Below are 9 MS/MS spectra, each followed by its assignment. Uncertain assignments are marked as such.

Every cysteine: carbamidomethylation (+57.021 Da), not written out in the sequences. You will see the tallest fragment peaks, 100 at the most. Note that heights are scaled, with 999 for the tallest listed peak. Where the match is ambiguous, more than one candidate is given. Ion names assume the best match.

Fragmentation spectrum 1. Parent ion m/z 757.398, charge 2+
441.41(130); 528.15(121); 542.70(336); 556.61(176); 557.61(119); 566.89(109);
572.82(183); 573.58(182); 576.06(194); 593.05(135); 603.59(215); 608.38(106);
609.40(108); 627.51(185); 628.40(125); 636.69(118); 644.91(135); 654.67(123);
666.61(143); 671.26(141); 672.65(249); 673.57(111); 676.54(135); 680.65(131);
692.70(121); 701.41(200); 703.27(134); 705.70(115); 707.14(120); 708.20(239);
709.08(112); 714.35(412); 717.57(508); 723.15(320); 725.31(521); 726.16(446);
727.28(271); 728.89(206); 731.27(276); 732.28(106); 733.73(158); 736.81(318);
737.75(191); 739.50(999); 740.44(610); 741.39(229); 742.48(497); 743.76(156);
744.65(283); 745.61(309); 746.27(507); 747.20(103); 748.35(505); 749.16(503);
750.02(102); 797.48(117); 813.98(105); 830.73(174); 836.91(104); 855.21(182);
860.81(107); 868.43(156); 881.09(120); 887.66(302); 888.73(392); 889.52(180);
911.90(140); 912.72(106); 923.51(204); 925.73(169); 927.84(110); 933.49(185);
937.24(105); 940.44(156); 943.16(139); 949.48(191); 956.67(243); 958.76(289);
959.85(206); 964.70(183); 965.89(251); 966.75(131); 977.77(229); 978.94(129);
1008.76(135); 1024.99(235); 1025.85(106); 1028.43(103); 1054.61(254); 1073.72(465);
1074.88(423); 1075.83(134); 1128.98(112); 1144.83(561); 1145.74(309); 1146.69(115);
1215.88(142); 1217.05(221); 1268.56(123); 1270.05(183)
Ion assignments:
y5: 603.59
y6: 717.57
y7: 830.73
y8: 887.66
y9: 958.76
y10: 1073.72
y11: 1144.83
y12: 1215.88
y14(2+): 672.65
y15(2+): 708.20
b6: 441.41
b8: 627.51
b10: 797.48
precursor-H2O(2+): 748.35
y9+i: 959.85
y11+i: 1145.74
Suggested sequence: VAGAAADAGLNLDEVK [very strong]
Molecular formula: C64H108N18O24; Intensity explained: 21%; Bond coverage: 10 of 15; Order taken from the database: G3-A4, L12-K16

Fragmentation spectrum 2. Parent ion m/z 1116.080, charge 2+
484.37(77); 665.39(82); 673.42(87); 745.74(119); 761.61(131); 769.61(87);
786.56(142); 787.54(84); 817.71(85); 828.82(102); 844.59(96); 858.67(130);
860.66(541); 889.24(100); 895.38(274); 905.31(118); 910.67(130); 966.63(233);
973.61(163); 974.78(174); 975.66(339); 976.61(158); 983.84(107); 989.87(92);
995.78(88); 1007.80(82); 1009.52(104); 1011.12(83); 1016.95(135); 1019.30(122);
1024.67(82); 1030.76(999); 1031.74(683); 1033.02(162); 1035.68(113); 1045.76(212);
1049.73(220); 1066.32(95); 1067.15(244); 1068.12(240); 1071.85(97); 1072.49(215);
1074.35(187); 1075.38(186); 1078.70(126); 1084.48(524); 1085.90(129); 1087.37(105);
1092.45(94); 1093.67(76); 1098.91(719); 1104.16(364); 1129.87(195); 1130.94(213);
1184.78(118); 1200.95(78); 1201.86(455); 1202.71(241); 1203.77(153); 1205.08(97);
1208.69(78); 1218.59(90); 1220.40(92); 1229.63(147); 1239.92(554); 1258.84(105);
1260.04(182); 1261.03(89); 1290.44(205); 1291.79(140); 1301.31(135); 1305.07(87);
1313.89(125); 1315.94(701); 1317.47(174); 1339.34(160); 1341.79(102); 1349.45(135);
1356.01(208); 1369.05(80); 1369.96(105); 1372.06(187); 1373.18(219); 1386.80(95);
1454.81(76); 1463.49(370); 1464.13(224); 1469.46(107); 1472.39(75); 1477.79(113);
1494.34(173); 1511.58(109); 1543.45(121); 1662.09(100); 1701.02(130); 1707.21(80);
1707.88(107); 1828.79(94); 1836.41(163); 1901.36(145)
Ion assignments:
y7: 745.74
y8: 860.66
y10: 1030.76
y11: 1129.87
y13: 1315.94
y18(2+): 974.78
b7: 769.61
b11: 1201.86
b13: 1372.06
b11-NH3: 1184.78
b9 or y9: 973.61
y12 or b12: 1258.84
y10+i: 1031.74
b11+i: 1202.71
Suggested sequence: IAVIENEFGEVGIDDSLVVGR [very strong]
Molecular formula: C98H159N25O34; Intensity explained: 26%; Bond coverage: 7 of 20; Order taken from the database: I1-V3, I4-E7, G9-E10, G12-I13, D15-R21

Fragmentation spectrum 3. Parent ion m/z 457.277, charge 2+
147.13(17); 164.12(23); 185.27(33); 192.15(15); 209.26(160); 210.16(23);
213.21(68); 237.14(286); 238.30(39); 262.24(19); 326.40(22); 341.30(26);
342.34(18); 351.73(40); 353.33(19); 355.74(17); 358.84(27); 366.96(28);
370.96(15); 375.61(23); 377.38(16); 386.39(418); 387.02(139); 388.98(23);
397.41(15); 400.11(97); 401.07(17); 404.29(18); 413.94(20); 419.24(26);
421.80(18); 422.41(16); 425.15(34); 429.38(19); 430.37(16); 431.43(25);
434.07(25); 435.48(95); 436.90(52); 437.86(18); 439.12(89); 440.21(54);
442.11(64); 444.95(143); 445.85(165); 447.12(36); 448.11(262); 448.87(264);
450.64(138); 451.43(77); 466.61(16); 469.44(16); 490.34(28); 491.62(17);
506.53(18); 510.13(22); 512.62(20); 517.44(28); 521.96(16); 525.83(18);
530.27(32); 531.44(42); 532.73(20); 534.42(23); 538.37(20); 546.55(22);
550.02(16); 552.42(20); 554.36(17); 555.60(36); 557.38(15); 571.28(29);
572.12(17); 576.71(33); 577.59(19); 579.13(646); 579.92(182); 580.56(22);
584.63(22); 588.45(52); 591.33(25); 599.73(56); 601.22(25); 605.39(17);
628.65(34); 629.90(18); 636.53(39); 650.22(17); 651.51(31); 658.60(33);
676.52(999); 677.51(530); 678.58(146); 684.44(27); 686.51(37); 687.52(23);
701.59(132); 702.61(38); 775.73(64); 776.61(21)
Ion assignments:
y5: 517.44
y6: 588.45
y7: 701.59
b2: 213.21
b3: 326.40
b6: 555.60
y3-H2O: 341.30
y7-NH3: 684.44
a2: 185.27
y7+i: 702.61
Suggested sequence: IVLASASPR [strong]
Molecular formula: C40H72N12O12; Intensity explained: 6%; Bond coverage: 4 of 8; Order taken from the database: I1-V2, S5-A6, S7-R9

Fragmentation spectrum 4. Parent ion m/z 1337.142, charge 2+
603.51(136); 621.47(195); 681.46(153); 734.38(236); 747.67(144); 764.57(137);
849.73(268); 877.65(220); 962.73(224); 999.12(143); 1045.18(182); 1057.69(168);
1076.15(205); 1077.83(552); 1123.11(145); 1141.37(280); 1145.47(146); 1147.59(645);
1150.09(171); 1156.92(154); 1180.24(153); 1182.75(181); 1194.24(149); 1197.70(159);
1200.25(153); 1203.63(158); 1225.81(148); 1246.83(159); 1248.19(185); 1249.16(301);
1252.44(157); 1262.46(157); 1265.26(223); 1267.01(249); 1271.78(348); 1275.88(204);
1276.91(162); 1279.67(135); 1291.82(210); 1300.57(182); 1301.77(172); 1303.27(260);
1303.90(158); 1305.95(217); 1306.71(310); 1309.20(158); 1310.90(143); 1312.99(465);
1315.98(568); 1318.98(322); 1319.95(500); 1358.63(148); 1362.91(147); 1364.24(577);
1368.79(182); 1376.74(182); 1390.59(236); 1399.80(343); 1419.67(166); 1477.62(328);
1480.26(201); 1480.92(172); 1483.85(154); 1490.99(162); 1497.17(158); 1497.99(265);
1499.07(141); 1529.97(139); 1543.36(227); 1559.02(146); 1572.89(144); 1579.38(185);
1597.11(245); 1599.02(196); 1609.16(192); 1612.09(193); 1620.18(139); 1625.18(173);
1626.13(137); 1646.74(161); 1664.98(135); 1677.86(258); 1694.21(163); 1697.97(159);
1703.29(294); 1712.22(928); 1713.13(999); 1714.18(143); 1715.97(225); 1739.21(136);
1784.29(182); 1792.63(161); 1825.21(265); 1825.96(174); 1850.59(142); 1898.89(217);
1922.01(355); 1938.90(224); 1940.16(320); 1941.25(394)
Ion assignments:
y7: 764.57
y8: 877.65
y10: 1077.83
y15: 1625.18
y16: 1712.22
y17: 1825.21
y18: 1940.16
b5: 621.47
b7: 849.73
b8: 962.73
b13: 1497.99
b14: 1597.11
y12-H2O: 1305.95
b5-H2O: 603.51
b11-H2O: 1275.88
b13-NH3: 1480.92
b13+i: 1499.07
y15+i: 1626.13
y16+i: 1713.13
y18+i: 1941.25
Suggested sequence: TDYQLIDISEDGFVSLLTENGDTK [strong]
Molecular formula: C116H181N27O45; Intensity explained: 27%; Bond coverage: 9 of 23; Order taken from the database: T1-L5, E10-F13, S15-L16, T18-K24

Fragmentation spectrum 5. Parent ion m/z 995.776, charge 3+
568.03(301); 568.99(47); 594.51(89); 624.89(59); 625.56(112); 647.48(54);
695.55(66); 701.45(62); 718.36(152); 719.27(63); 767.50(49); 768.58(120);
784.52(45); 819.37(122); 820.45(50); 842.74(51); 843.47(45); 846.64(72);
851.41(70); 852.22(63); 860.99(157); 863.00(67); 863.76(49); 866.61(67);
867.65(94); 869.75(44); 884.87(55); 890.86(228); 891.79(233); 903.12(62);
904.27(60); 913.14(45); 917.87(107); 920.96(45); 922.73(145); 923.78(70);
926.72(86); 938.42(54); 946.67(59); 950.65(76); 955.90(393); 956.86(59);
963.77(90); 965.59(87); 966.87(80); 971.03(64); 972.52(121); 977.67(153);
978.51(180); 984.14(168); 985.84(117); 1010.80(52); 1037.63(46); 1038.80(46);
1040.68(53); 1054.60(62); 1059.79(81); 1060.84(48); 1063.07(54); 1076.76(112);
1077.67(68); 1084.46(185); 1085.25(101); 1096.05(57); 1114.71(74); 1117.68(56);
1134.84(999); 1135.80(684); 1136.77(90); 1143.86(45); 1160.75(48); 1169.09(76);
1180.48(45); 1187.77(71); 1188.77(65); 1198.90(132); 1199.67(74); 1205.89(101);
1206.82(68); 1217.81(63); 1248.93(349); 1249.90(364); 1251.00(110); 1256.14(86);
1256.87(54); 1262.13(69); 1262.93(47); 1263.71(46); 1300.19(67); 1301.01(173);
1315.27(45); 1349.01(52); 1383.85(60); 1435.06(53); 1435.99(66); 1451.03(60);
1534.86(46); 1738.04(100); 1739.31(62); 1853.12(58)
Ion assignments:
y6: 594.51
y7: 695.55
y10: 922.73
y11: 1037.63
y12(2+): 568.03
y13: 1248.93
y14: 1435.06
y15(2+): 768.58
y19(2+): 955.90
y22(2+): 1084.46
y25(2+): 1198.90
y27(2+): 1349.01
y29(2+): 1435.99
b6: 647.48
b10: 963.77
b11: 1076.76
b12: 1205.89
b15: 1451.03
b17: 1738.04
b17(2+): 869.75
b18(2+): 926.72
b7-NH3: 701.45
b11-NH3: 1059.79
b18-H2O(2+): 917.87
y16(2+) or b8: 819.37
y12 or y23(2+): 1134.84
y10+i: 923.78
b11-NH3+i: 1060.84
b11+i: 1077.67
b12+i: 1206.82
Suggested sequence: DSSWNGATGSIEGSTTWNPDGGLTFDGAGK [very strong]
Molecular formula: C127H185N35O49; Intensity explained: 40%; Bond coverage: 16 of 29; Order taken from the database: W4-N5, A7-T8, G9-S10, G13-T15, G21-L23, F25-K30

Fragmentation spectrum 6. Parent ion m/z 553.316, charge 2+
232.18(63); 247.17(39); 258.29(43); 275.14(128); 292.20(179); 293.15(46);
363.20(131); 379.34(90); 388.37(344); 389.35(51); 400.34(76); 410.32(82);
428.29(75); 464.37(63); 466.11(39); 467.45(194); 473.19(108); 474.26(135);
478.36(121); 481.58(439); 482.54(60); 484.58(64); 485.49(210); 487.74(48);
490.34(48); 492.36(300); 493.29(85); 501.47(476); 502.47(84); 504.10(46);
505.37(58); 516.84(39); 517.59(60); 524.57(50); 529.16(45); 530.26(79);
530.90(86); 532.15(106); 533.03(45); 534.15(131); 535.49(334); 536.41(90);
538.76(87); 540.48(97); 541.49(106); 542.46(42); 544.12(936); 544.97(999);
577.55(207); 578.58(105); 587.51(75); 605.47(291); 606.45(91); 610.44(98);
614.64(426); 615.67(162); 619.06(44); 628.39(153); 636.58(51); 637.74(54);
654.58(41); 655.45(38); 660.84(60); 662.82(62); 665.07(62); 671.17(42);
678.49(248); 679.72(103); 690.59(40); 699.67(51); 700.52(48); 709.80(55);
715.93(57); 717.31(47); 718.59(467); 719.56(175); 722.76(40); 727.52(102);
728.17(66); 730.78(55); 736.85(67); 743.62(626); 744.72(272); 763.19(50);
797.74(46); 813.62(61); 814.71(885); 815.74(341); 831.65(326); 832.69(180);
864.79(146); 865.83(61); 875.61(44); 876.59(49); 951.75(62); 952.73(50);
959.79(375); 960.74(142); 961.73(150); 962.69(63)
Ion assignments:
y3: 388.37
y4: 501.47
y5: 614.64
y6: 743.62
y7: 814.71
y8: 961.73
y8(2+): 481.58
b3: 292.20
b4: 363.20
b5: 492.36
b6: 605.47
b7: 718.59
b8: 831.65
b9: 959.79
y2-NH3: 258.29
b6-H2O: 587.51
b8-H2O: 813.62
a5: 464.37
precursor-H2O(2+): 544.12
y3+i: 389.35
b5+i: 493.29
y4+i: 502.47
b6+i: 606.45
y5+i: 615.67
b7+i: 719.56
y6+i: 744.72
y7+i: 815.74
b8+i: 832.69
b9+i: 960.74
y8+i: 962.69
Suggested sequence: SGFAELLLQK [very strong]
Molecular formula: C51H84N12O15; Intensity explained: 55%; Bond coverage: 8 of 9; Order taken from the database: S1-G2

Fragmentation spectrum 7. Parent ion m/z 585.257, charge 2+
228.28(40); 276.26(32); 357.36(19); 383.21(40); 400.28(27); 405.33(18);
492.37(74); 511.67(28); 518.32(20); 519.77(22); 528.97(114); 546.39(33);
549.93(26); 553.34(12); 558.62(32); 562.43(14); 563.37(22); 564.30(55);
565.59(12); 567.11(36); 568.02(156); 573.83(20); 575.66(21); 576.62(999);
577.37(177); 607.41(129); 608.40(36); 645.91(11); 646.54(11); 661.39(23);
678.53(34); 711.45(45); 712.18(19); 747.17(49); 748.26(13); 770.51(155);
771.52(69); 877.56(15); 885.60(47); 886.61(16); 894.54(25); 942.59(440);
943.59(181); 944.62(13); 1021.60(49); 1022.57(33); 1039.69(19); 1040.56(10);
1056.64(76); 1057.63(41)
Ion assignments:
y2: 276.26
y3: 405.33
y4: 492.37
y5: 607.41
y6: 770.51
y7: 885.60
y8: 942.59
y9: 1056.64
y9(2+): 528.97
b2: 228.28
b4: 400.28
b5: 563.37
b6: 678.53
b8: 894.54
b5-NH3: 546.39
b6-NH3: 661.39
precursor-H2O(2+): 576.62
y5+i: 608.40
y6+i: 771.52
y7+i: 886.61
y8+i: 943.59
y9+i: 1057.63
Suggested sequence: INGDYDSETR [very strong]
Molecular formula: C47H72N14O21; Intensity explained: 73%; Bond coverage: 8 of 9; Order taken from the database: T9-R10

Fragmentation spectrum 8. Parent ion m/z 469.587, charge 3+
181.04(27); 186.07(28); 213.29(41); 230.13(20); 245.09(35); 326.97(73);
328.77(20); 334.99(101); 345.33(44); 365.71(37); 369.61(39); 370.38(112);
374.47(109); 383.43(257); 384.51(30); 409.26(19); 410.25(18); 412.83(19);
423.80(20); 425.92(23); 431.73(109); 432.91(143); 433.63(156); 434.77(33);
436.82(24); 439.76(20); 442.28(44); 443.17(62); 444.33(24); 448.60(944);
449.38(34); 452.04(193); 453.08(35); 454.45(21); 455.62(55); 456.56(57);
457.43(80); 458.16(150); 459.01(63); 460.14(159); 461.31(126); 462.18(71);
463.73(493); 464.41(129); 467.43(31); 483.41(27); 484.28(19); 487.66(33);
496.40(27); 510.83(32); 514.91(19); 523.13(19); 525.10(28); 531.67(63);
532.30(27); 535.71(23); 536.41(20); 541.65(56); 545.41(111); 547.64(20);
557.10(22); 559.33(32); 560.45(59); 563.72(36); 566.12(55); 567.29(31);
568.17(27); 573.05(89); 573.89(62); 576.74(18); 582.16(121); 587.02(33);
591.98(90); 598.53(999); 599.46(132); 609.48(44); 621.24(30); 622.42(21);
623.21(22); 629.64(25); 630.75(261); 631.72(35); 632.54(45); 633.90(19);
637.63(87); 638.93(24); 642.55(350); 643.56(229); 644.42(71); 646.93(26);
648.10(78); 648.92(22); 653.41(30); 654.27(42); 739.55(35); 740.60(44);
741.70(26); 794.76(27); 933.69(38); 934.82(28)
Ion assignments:
y3: 345.33
y5: 545.41
y6: 642.55
y7: 739.55
y7(2+): 370.38
y11(2+): 582.16
y12(2+): 630.75
b2: 245.09
b6(2+): 334.99
b7(2+): 383.43
b8(2+): 431.73
y11-H2O(2+): 573.05
b7-H2O(2+): 374.47
b9-H2O(2+) or y9-H2O(2+): 458.16
precursor-H2O(3+): 463.73
Suggested sequence: M(+15.99)PTKPPPPAEAVR [very strong]
Molecular formula: C62H103N17O18S; Intensity explained: 29%; Bond coverage: 6 of 12; Order taken from the database: T3-P6, A9-E10, A11-R13

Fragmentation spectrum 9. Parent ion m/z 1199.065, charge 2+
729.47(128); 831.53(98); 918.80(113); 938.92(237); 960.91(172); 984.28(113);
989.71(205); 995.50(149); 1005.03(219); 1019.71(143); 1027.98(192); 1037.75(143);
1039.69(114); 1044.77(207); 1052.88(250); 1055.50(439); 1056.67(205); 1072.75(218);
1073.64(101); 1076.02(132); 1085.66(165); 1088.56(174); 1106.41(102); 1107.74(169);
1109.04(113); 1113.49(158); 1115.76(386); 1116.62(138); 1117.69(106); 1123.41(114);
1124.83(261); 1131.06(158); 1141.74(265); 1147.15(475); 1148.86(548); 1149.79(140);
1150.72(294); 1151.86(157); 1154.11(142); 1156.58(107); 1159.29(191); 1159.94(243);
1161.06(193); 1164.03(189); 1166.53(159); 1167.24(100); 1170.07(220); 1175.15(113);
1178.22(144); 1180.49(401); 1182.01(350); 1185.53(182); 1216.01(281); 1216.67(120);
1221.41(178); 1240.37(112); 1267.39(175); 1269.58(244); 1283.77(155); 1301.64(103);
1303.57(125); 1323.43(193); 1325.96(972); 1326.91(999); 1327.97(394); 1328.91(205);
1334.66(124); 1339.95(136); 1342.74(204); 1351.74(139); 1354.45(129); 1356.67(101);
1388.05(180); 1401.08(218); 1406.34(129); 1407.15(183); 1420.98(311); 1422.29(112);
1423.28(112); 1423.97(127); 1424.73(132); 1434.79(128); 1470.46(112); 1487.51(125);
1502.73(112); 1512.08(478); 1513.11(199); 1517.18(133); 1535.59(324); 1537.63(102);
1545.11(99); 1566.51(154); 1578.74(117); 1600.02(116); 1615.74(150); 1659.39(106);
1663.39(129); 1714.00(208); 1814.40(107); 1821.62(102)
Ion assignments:
y9: 1115.76
y11: 1325.96
y12: 1512.08
b9: 1072.75
b12: 1339.95
b13-H2O: 1420.98
a9: 1044.77
b9+i: 1073.64
y9+i: 1116.62
y11+i: 1326.91
y12+i: 1513.11
Suggested sequence: FFVGSFSNWPIGVESYEFER [weak]

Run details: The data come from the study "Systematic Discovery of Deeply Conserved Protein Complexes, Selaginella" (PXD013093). The sample was taken from Selaginella moellendorffii. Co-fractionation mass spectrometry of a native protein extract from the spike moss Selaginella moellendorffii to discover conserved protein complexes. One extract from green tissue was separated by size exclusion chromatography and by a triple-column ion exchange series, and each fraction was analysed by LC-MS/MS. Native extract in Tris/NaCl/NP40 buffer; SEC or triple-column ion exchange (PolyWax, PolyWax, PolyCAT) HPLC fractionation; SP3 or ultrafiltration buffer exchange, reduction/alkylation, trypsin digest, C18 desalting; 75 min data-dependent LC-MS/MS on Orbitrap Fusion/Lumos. Enzymatic digestion was performed using trypsin. Acquired on Orbitrap Fusion Lumos. Expect fragment mass errors of up to 0.5 m/z.